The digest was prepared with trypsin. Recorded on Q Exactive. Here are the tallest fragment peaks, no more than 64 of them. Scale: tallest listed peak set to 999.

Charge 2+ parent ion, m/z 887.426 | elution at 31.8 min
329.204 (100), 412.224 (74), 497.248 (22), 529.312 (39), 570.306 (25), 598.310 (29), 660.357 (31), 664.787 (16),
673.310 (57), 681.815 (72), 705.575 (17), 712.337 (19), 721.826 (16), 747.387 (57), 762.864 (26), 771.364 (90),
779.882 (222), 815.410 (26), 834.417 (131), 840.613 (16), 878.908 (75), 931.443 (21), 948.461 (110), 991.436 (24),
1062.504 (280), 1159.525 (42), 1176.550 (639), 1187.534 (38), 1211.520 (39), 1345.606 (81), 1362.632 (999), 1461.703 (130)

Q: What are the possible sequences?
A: {"SGAPVWNNNSSMTVGPR": "99%"}

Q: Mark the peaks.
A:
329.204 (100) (?), 412.224 (74) (b5), 497.248 (22) (?), 529.312 (39) (y5), 570.306 (25) (a6), 598.310 (29) (b6), 660.357 (31) (y6), 664.787 (16) (?),
673.310 (57) (y12-NH3 2+), 681.815 (72) (y12 2+), 705.575 (17) (?), 712.337 (19) (b7), 721.826 (16) (?), 747.387 (57) (y7), 762.864 (26) (?), 771.364 (90) (y14-NH3 2+),
779.882 (222) (y14 2+), 815.410 (26) (y15 2+), 834.417 (131) (y8), 840.613 (16) (?), 878.908 (75) (prec-NH3 2+), 931.443 (21) (y9-NH3), 948.461 (110) (y9), 991.436 (24) (?),
1062.504 (280) (y10), 1159.525 (42) (y11-NH3), 1176.550 (639) (y11), 1187.534 (38) (?), 1211.520 (39) (?), 1345.606 (81) (y12-NH3), 1362.632 (999) (y12), 1461.703 (130) (y13)